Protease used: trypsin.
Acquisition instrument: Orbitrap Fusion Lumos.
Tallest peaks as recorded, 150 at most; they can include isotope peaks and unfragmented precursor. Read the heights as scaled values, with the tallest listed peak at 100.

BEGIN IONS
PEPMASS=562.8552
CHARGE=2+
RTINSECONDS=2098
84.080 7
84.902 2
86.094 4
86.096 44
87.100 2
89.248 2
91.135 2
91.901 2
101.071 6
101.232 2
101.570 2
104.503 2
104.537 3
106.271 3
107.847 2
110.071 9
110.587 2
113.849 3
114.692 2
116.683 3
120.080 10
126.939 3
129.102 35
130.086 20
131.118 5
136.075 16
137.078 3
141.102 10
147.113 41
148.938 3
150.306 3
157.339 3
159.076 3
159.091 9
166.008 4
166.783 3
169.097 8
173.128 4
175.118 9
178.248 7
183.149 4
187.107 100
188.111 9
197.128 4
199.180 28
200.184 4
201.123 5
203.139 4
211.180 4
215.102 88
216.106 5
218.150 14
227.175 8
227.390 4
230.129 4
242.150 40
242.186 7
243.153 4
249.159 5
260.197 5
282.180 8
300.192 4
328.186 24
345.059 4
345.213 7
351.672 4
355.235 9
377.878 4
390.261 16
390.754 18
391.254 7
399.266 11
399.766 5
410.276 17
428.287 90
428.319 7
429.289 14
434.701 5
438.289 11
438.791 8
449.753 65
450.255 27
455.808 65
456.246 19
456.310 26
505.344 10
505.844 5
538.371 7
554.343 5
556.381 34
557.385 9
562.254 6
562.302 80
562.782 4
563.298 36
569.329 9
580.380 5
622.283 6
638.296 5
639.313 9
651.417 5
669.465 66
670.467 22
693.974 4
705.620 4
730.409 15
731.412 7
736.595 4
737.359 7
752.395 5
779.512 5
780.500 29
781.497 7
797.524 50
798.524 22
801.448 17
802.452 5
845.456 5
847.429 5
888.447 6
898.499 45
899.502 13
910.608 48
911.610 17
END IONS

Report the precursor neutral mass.
Using (m/z − 1.00728) × 2, the mass is 1123.696 Da.

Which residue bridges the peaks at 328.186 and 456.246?
A difference of 128.060 is observed; it matches glutamine (Q), residue mass 128.059.

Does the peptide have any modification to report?
No, none to report.

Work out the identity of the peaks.
84.080 (immonium K-NH3) | 86.096 (immonium L/I) | 87.100 (immonium L/I iso1) | 101.071 (immonium Q) | 129.102 (y1-H2O+) | 130.086 (y1-NH3+) | 147.113 (y1+) | 187.107 (a2+) | 188.111 (a2+ iso1) | 201.123 (y2-NH3+) | 215.102 (b2+) | 216.106 (b2+ iso1) | 218.150 (y2+) | 242.150 (LQ internal) | 242.186 (LK internal) | 243.153 (LQ internal iso1) | 282.180 (PLA internal) | 300.192 (a3+) | 328.186 (b3+) | 355.235 (LQL internal) | 390.754 (y7-NH3++) | 391.254 (y7-NH3++ iso1) | 399.266 (y7++) | 399.766 (y7++ iso1) | 410.276 (y4-H2O+) | 428.287 (y4+) | 429.289 (y4+ iso1) | 455.808 (y8++) | 456.246 (b4+) | 456.310 (y8++ iso1) | 505.344 (y9++) | 505.844 (y9++ iso1) | 554.343 (p-NH3++) | 556.381 (y5+) | 557.385 (y5+ iso1) | 569.329 (b5+) | 669.465 (y6+) | 670.467 (y6+ iso1) | 780.500 (y7-NH3+) | 781.497 (y7-NH3+ iso1) | 797.524 (y7+) | 798.524 (y7+ iso1) | 910.608 (y8+) | 911.610 (y8+ iso1)

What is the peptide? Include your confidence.
1) DVLQLKPLAK (prob. 99%)